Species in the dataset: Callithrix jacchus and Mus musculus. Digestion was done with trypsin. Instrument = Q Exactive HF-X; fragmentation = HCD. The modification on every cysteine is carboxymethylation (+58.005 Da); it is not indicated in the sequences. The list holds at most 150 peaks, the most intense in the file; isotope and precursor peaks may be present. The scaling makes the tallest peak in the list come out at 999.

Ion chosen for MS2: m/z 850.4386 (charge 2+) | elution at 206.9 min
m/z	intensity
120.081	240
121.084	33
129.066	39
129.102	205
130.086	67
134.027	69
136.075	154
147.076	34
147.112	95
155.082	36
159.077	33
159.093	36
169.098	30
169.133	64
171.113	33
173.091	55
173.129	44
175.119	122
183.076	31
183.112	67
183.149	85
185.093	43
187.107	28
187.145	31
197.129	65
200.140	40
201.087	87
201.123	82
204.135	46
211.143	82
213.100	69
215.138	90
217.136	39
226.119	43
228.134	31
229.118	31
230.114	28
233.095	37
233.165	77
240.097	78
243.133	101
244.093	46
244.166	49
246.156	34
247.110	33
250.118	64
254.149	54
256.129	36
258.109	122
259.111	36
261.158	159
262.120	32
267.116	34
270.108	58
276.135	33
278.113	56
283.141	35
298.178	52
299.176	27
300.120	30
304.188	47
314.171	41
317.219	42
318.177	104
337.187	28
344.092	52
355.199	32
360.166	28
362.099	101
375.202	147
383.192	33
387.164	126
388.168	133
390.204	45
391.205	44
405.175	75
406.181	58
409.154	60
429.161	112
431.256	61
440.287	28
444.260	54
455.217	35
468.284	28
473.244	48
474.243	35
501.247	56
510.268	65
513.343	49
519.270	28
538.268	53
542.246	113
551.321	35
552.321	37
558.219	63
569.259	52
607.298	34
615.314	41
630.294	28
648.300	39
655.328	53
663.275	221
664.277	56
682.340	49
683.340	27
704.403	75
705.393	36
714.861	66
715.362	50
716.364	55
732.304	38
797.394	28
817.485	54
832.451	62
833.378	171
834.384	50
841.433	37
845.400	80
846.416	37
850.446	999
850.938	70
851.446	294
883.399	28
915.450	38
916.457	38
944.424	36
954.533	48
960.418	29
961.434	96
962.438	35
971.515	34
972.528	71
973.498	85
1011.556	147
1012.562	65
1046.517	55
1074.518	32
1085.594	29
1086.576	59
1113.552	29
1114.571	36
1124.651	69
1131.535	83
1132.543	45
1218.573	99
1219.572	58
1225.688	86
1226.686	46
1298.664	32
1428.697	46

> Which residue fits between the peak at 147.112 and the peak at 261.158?
Here the gap is 114.046, a match for asparagine (N) with its residue mass of 114.043.

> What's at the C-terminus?
Lysine, symbol K.

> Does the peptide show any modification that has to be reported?
No modification to report.

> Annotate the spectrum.
147.112	y1 +K
261.158	y2 +N
318.177	y3 +G
431.256	y4 +L
704.403	y7 +SSV
817.485	y8 +L
954.533	y9 +H
1011.556	y10 +G
1124.651	y11 +L
1225.688	y12 +T
201.087	b2 +EA
362.099	b3 +C
883.399	b8
129.102	y1-H2O
130.086	y1-NH3
183.076	b2-H2O
344.092	b3-H2O
558.219	b5-H2O
173.091	a2
841.433	precursor-H2O²⁺
1012.562	y10+i
1226.686	y12+i

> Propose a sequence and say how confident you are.
EACITLGHLSSVLGNK
Confidence: almost certain

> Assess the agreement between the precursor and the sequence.
From the calculated m/z, 850.4378, an error of +0.9 ppm follows.